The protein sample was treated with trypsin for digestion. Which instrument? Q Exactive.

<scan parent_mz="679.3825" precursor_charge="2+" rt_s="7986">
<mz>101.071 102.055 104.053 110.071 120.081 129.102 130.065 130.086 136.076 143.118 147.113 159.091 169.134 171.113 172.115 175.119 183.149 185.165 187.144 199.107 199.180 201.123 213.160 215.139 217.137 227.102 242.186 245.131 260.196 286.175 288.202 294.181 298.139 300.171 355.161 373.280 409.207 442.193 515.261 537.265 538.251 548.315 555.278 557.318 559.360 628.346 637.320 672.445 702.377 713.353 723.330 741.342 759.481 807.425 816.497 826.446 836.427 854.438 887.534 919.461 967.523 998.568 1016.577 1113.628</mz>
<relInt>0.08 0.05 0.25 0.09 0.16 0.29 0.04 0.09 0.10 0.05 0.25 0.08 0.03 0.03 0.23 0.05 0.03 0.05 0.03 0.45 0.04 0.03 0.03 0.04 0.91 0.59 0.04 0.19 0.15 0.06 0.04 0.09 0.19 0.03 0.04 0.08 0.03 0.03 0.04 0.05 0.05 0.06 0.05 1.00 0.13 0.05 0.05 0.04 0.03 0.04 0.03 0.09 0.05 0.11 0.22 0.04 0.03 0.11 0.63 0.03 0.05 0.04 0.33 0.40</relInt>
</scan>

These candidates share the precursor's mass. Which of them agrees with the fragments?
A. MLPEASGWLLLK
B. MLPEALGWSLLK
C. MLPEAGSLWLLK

Answer: C
Matched ions (b and y): 10 for A, 9 for B and 12 for C.

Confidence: almost certain
Annotation: y1 +K (147.113), y2 +L (260.196), y3 +L (373.280), y4 +W (559.360), y5 +L (672.445), y6 +S (759.481), y7 +G (816.497), y8 +A (887.534), y9 +E (1016.577), y10 +P (1113.628), y10²⁺ (557.318), b2 +ML (245.131), y1-H2O (129.102), y1-NH3 (130.086), y2-H2O (242.186), y9-H2O (998.568), y10-H2O²⁺ (548.315), a2 (217.137), PE-CO internal (199.107), SL internal (201.123), PE internal (227.102), PEA internal (298.139), LW internal (300.171), PEAG internal (355.161), PEAGS internal (442.193), PEAGSL internal (555.278), imm E (102.055), imm M (104.053), imm W (159.091)